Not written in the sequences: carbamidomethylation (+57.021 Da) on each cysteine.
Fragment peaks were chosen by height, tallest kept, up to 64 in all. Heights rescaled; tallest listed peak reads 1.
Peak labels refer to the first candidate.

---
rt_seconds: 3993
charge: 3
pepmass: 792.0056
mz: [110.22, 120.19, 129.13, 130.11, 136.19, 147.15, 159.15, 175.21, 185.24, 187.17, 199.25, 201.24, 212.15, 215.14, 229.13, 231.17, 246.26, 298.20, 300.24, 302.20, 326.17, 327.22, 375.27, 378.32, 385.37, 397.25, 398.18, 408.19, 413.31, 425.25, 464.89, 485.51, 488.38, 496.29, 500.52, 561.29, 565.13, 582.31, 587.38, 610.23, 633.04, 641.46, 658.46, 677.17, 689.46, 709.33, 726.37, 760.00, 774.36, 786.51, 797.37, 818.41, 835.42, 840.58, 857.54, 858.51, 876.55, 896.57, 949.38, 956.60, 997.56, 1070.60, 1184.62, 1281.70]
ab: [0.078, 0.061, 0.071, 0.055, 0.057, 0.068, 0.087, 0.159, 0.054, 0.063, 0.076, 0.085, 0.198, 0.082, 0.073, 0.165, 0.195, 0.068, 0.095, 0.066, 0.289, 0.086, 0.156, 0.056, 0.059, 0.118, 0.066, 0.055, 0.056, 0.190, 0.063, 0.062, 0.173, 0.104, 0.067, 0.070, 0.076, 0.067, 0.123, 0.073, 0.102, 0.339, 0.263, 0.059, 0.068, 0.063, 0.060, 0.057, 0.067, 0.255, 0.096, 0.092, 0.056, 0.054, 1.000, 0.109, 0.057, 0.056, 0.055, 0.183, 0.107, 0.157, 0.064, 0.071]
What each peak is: 175.21 [y1+ +R]; 561.29 [y4+ +EQE]; 689.46 [y5+ +Q]; 818.41 [y6+ +E]; 949.38 [y7+ +M]; 326.17 [b3+ +(+26)-IGE]; 425.25 [b4+ +V]; 677.17 [b6+ +HD]; 876.55 [b9+ +GAA]; 298.20 [a3+]; 397.25 [a4+]; 110.22 [imm. H]; 159.15 [imm. W]
Candidate: (+26)-IGEVHDGAATM(ox)DWMEQEQER
Est. probability: 30%
Runners-up: (+26)-IGEVHDGAATMDWM(ox)EQEQER 5%
Neutral mass: 2372.995 Da

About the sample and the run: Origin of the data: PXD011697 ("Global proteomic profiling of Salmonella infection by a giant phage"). Recorded for this sample: organism: Salmonella enterica serovar Typhimurium; material: cells; medium: M9CA medium with glucose. enzyme=trypsin. The experiment used Orbitrap Fusion Lumos as its mass spectrometer. Low-resolution MS/MS; allow 0.5 m/z on fragment masses.